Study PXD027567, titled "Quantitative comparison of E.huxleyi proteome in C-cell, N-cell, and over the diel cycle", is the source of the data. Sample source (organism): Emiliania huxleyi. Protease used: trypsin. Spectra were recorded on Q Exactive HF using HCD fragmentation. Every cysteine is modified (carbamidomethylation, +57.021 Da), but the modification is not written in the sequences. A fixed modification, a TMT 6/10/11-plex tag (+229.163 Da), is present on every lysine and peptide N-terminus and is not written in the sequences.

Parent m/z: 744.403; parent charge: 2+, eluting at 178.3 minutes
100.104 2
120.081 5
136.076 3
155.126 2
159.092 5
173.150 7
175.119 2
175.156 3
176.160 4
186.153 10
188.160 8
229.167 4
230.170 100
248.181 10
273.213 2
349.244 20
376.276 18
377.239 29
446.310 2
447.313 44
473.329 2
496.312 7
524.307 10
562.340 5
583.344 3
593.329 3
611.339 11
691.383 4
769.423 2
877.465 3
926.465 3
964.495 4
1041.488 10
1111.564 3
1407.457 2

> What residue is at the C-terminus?
K (lysine).

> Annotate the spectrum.
376.276 y1 | 447.313 y2 | 562.340 y3 | 691.383 y4 | 877.465 y5 | 964.495 y6 | 1111.564 y7 | 377.239 b1 | 524.307 b2 | 611.339 b3 | 926.465 b5 | 1041.488 b6 | 593.329 b3-18 | 349.244 a1 | 496.312 a2 | 583.344 a3 | 120.081 Imm-F | 159.092 Imm-W | 230.170 cleaved tag

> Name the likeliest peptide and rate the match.
FFSWEDAK (near certain)

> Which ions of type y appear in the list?
y1, y2, y3, y4, y5, y6 and y7.